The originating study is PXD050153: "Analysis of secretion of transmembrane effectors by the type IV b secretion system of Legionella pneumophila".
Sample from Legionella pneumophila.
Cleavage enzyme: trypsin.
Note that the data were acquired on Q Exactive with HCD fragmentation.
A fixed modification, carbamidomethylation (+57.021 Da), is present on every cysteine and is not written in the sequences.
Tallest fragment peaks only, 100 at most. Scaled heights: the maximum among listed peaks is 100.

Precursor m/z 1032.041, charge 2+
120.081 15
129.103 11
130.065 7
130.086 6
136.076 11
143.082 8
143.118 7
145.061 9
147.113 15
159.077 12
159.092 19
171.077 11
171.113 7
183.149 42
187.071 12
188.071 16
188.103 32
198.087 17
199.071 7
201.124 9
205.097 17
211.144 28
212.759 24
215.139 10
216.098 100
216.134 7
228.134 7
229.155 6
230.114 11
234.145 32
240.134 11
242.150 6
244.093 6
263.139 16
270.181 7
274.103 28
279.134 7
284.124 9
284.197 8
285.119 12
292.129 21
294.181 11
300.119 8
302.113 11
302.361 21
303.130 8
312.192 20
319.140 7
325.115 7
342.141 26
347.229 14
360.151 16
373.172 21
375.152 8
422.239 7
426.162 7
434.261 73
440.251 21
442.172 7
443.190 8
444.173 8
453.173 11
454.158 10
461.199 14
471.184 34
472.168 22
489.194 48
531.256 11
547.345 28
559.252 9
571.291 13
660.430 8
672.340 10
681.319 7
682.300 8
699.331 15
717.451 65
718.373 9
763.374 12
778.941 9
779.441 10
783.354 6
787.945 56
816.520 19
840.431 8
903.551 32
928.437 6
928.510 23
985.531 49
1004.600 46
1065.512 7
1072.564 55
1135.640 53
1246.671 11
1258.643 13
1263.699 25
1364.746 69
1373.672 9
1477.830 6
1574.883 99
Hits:
  NTSGEPITQMTSVGLISLSK | 99%
Monoisotopic mass: 2062.0616 Da
Share of listed intensity explained: 71%
Backbone bonds with an ion: 18 of 19
Marked peaks:
mz,ion
129.103,y1-H2O
130.086,y1-NH3
143.118,GL-CO internal
145.061,SG internal
147.113,y1
159.077,GE-CO internal
171.113,GL internal
183.149,PI-CO internal
187.071,GE internal
188.103,a2
198.087,b2-H2O
199.071,b2-NH3
201.124,IS internal
211.144,PI internal
215.139,IT internal
216.098,b2
216.134,y2-H2O
230.114,TQ internal
234.145,y2
270.181,VGL internal
274.103,SGE internal
284.124,GEP internal
284.197,GLI internal
285.119,b3-H2O
294.181,PIT-H2O internal
303.130,b3
312.192,PIT internal
342.141,b4-H2O
347.229,y3
360.151,b4
375.152,TSGE internal
434.261,y4
440.251,PITQ internal
461.199,a5
471.184,b5-H2O
472.168,b5-NH3
489.194,b5
547.345,y5
571.291,PITQM internal
660.430,y6
672.340,PITQMT internal
681.319,b7-H2O
682.300,b7-NH3
699.331,b7
717.451,y7
778.941,y15-H2O^2
779.441,y15-H2O^2 M+1
783.354,b8-NH3
787.945,y15^2
816.520,y8
903.551,y9
928.437,b9
1004.600,y10
1135.640,y11
1246.671,y12-NH3
1263.699,y12
1364.746,y13
1477.830,y14
1574.883,y15